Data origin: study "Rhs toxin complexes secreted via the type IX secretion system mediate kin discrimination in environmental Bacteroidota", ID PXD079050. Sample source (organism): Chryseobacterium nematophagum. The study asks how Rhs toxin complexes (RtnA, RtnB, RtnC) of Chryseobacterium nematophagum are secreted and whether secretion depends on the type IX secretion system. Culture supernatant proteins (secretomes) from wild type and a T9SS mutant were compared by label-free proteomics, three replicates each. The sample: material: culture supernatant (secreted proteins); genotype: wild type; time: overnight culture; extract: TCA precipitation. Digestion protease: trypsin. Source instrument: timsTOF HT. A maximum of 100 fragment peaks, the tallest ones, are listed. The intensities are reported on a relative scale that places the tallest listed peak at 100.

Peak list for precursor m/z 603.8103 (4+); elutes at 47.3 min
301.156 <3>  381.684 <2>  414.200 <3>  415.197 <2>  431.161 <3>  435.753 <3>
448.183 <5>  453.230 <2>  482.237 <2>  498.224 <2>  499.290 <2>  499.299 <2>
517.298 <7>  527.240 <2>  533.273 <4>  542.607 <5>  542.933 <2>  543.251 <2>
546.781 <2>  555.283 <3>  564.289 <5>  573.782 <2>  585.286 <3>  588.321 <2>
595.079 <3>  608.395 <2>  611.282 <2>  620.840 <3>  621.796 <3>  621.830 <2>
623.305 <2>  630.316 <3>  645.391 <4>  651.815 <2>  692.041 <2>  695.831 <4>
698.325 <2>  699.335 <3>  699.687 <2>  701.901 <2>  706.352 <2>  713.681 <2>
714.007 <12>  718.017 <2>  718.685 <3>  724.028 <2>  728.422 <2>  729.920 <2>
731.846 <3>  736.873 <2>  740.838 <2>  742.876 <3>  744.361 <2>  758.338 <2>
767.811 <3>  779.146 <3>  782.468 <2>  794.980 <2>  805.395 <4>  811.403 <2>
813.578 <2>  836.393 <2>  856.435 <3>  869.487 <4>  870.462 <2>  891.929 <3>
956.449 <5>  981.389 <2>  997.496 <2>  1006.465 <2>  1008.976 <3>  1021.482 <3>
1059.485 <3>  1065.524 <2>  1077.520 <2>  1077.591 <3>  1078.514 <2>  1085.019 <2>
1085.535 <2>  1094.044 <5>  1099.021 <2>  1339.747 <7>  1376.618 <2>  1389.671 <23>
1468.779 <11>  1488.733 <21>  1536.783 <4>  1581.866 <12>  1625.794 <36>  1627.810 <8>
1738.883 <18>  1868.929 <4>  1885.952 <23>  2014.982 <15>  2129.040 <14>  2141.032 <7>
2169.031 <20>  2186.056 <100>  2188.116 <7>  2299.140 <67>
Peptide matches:
* IIGNEFIHVFDEESHKIEGAK (0.99)
Modified residues: none | Precursor mass error: -0.0 ppm | Bond coverage: 14 of 20 | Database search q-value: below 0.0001 | Taxon: Chryseobacterium nematophagum | Neutral mass: 2411.212 Da | Residues the ladder does not order: S14-H15, I17-K21
Peak annotations:
2186.056  y19
2299.140  y20
1625.794  y14
1389.671  y12
1885.952  y16
1488.733  y13
2169.031  y19-NH3
1738.883  y15
2014.982  y17
2129.040  y18
517.298  y5
542.607  y14 3+
564.289  y10 2+
448.183  int GNEF
645.391  y6
1868.929  y16-NH3
869.487  y8
621.796  y11 2+
699.335  b12-NH3 2+
414.200  int IGNE
555.283  y10-H2O 2+
482.237  int ESHK
499.290  y5-H2O
1085.019  y19-NH3 2+